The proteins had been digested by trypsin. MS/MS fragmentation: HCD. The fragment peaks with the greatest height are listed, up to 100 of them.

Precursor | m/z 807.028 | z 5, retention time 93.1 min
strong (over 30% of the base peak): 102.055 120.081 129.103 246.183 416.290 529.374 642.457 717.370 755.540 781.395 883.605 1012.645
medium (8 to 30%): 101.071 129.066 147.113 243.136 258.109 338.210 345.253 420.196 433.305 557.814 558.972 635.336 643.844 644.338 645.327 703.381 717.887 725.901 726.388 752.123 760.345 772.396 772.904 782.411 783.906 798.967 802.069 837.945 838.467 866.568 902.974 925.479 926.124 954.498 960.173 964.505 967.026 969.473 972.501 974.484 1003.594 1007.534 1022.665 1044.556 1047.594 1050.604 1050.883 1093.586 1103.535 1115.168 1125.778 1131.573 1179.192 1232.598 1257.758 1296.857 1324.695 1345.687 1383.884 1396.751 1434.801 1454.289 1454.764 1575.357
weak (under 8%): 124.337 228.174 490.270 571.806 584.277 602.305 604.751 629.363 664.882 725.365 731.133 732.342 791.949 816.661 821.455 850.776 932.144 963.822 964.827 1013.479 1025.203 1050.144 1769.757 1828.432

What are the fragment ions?
y_1: 147.113
y_2: 246.183
y_3: 345.253
y_4: 416.290
y_5: 529.374
y_6: 642.457
y_7: 755.540
y_8: 883.605
y_9: 1012.645
b_2: 228.174
b_4: 490.270
b_9(2+): 571.806
b_12(2+): 717.370
b_13(2+): 781.395
b_14(2+): 837.945
b_19(2+): 1131.573
b_25(3+): 969.473
y_1-H2O: 129.103
y_8-NH3: 866.568
y_15-NH3(2+): 798.967
b_13-H2O(2+): 772.396
int. IE: 243.136
int. EQ: 258.109
Imm-Q: 101.071
Imm-E: 102.055
Imm-F: 120.081
b_13-H2O(2+) isotope: 772.904

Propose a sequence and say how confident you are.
{"KVFDKYM(ox)TISGFQIEETIDRETSGNLEQLLLAVVK": "99%"}

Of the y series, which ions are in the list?
y1, y2, y3, y4, y5, y6, y7, y8 and y9.

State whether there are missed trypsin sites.
The number of missed sites is 3: after K1, K5 and R20.